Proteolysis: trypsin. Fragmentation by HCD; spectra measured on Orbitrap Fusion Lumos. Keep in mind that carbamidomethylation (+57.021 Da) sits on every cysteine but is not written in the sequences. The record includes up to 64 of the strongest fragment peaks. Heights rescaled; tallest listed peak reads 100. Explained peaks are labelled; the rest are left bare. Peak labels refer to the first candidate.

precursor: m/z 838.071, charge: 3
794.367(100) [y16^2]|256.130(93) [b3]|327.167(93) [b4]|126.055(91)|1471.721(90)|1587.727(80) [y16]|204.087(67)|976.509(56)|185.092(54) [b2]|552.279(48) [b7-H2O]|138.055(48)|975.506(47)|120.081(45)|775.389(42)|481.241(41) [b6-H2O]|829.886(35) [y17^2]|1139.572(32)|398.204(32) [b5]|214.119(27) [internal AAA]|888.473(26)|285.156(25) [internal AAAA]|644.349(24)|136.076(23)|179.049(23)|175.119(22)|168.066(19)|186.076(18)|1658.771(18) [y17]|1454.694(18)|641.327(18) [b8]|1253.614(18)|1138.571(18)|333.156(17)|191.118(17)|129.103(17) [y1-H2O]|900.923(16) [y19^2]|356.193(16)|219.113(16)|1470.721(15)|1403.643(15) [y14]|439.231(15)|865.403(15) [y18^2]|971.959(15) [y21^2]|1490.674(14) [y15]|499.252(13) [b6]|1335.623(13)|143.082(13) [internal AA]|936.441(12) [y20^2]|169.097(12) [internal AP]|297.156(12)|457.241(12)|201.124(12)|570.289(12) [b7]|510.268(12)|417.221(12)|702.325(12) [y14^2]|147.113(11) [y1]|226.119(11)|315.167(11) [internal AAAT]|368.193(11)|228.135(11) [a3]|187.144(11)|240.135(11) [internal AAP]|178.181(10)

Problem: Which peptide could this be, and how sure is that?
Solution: [Acetyl]-AAAAATAAAAAAPSGGGGGGEEERLEEK
Estimated probability: 99%